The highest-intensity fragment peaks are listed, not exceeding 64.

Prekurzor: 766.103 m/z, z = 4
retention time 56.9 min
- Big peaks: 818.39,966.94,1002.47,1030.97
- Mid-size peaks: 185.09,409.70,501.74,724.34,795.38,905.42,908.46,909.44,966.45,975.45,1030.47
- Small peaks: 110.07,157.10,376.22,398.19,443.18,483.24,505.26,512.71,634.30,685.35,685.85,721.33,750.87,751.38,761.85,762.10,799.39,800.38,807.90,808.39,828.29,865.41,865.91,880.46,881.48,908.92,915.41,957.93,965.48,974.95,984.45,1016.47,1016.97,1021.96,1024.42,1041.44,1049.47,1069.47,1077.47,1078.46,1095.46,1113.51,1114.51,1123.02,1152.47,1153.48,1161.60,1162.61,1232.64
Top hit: RFGFSEAIGPVAHMNDSDQPSPSEETQK - near certain, 99%
Modified residues: none; Molecular formula: C130H197N37O47S; Monoisotopic mass: 3060.3883 Da; Bond coverage: 18 of 27; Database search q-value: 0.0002; Precursor neutral mass: 3060.383 Da; Order taken from the database: R1-E6, P10-V11, D18-Q19, T26-K28
Ion assignments:
376.22	y3
505.26	y4
634.30	y5
721.33	y6
818.39	y7
409.70	y7^2
905.42	y8
1002.47	y9
501.74	y9^2
1077.47	y20^2
724.34	b6
795.38	b7
398.19	b7^2
908.46	b8
965.48	b9
483.24	b9^2
1161.60	b11
1232.64	b12
685.35	b13^2
750.87	b14^2
807.90	b15^2
865.41	b16^2
908.92	b17^2
1030.47	b19^2
800.38	y7-18
1113.51	y10-17
957.93	b18-17^2
1021.96	b19-17^2
880.46	a8
761.85	p-17^4
157.10	int(PS-28)
185.09	int(PS)
443.18	int(PSEE)
110.07	imm H
685.85	b13^2 13C
751.38	b14^2 13C
762.10	p-17^4 13C
808.39	b15^2 13C
865.91	b16^2 13C
1030.97	b19^2 13C
1114.51	y10-17 13C
1162.61	b11 13C

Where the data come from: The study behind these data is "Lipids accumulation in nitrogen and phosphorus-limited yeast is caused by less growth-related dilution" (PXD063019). Species in the dataset: Yarrowia lipolytica and Rhodotorula toruloides. Proteins were proteolysed with trypsin. Fragment ions were generated by HCD.